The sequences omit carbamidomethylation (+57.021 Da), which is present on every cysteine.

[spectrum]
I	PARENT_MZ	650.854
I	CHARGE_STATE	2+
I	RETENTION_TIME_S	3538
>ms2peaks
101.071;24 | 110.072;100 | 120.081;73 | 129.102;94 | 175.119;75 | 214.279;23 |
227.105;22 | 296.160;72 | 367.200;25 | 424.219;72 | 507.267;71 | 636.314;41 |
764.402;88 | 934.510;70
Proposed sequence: (pyro)-QALAGIKEFQGR (99%)
Modifications: cyclisation to pyroglutamate on the N-terminus
Calculated monoisotopic mass: 1299.6935 Da
Share of listed intensity explained: 72%
Peak assignments:
ion	m/z
y1	175.119
y4	507.267
y5	636.314
y6	764.402
y8	934.510
b3	296.160
b4	367.200
b5	424.219
imm(Q)	101.071
imm(F)	120.081

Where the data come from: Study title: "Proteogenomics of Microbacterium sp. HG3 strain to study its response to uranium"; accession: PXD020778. The sample under study is from Microbacterium sp. Sample conditions: strain: HG3. The protease used was trypsin. MS used: Q Exactive HF.